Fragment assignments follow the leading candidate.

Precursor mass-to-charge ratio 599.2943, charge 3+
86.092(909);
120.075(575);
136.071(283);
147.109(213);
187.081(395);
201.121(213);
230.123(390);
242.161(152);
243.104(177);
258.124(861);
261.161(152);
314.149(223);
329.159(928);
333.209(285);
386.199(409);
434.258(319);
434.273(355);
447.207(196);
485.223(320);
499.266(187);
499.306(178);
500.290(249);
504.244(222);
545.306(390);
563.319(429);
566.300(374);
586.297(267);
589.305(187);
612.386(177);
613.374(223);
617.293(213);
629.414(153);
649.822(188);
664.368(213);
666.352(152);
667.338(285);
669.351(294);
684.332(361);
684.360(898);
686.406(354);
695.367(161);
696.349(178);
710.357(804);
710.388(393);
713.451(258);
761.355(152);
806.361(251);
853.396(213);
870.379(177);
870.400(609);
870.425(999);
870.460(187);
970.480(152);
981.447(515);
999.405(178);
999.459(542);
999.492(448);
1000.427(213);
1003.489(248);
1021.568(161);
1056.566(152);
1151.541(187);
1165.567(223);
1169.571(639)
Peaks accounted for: 329.16 -> b3, 684.36 -> b7, 258.12 -> b2, 1169.57 -> y10, 870.40 -> y7, 999.46 -> y8, 981.45 -> y8-18, 434.26 -> y4, 333.21 -> y3, 499.27 -> b5, 1151.54 -> y10-18, 761.36 -> y14-17^2+
Candidate sequences: {"AWALGQGLEC(+57.02)FETSVK": 0.99}
Modifications: carbamidomethylation on C10; Bonds covered: 9 of 15; Precursor neutral mass: 1794.861 Da; Stretches of unproven order: A1-W2, L4-G5, C10-E12, S14-K16

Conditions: Biological source: Homo sapiens. iPSC protein digest analysed without prefractionation on a two-meter monolithic silica C18 capillary column coupled to a TripleTOF 5600; data searched with ProteinPilot, X!Tandem and Comet against UniProt/Swiss-Prot human. Sample details: strain: 414C2 induced pluripotent stem cell line; material: cells. Digestion protease: trypsin. Instrument = TripleTOF 5600.